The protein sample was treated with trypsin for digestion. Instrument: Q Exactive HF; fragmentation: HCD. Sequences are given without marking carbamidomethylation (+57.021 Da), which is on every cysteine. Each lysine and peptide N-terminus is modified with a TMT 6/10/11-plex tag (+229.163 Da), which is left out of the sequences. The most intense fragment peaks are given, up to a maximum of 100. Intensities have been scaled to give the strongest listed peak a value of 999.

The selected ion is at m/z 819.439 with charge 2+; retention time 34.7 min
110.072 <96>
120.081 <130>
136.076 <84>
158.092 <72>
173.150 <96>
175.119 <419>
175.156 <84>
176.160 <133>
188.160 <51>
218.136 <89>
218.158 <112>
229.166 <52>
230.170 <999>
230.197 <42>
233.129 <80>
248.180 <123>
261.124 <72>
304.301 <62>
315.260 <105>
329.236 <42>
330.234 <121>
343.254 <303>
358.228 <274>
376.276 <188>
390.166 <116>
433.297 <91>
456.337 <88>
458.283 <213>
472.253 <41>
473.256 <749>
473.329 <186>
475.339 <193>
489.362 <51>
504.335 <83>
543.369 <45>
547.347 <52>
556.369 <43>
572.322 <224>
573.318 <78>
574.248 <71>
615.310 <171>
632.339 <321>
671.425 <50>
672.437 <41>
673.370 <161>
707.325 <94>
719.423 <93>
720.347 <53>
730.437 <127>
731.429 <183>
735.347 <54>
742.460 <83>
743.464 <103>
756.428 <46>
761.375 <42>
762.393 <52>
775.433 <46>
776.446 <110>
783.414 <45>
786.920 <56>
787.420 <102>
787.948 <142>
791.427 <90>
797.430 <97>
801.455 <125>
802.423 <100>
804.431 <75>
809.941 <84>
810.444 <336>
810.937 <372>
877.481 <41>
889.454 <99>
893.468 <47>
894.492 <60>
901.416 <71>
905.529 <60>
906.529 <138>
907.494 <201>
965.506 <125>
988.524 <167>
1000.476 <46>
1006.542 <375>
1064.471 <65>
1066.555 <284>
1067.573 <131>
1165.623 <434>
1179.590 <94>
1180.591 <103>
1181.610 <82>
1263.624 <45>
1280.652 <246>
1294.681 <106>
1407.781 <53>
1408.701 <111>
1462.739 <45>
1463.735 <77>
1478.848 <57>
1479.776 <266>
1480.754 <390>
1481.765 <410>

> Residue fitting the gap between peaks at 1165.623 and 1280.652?
Observed difference: 115.029. Matching residue: aspartate (D). Residue mass: 115.027.

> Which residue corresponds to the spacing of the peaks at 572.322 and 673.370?
A gap of 101.048 fits threonine (T), residue mass 101.048.

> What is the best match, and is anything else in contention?
QDVTFSVPSSSVR
How sure: confident

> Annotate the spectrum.
230.170 [cleaved tag], 473.256 [b2], 1165.623 [y11], 175.119 [y1], 1006.542 [b7], 632.339 [y6], 1066.555 [y10], 358.228 [b1], 1280.652 [y12], 572.322 [b3], 615.310 [y6-NH3], 988.524 [b7-H2O], 673.370 [b4], 120.081 [immonium F], 965.506 [y9], 330.234 [a1], 802.423 [b5-H2O], 889.454 [b6-H2O], 158.092 [y1-NH3], 1263.624 [y12-NH3]

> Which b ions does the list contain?
b1, b2, b3, b4 and b7.

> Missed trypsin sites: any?
None were missed.

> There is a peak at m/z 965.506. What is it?
The annotation at m/z 965.506 is y9, which stands for the last 9 residues (FSVPSSSVR), charge 1+.